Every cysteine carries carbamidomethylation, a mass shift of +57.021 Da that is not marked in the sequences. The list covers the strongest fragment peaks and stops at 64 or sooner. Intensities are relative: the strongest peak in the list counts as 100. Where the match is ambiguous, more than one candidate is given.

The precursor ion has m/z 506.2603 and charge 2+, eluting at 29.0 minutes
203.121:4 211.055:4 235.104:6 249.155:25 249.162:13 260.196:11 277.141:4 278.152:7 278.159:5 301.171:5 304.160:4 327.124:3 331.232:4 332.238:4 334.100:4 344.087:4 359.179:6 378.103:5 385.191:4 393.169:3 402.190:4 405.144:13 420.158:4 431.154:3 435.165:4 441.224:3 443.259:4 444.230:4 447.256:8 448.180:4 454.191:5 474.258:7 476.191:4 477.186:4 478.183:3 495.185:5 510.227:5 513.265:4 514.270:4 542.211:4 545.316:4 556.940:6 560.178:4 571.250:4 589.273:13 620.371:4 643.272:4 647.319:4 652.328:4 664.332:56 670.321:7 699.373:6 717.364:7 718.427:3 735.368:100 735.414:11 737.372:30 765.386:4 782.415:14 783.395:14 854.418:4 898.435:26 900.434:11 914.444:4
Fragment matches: 260.196 (y2), 331.232 (y3), 664.332 (y6), 735.368 (y7), 898.435 (y8), 717.364 (y7-H2O), 359.179 (y7-H2O 2+), 249.162 (a2), 405.144 (ASMD internal)
Peptide call: LYASMDALK [0.95]
Mods: none
Calculated monoisotopic mass: 1010.5107 Da
Backbone bonds with an ion: 5 of 8
Observed mass: 1010.506 Da
Termini: one end was not made by the enzyme

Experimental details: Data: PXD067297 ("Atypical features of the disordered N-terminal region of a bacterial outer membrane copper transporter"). The sample is from Caulobacter vibrioides NA1000. Experimental condition: strain: NA1000; medium: PYE. The digesting enzyme was trypsin. Spectra were acquired on timsTOF Pro.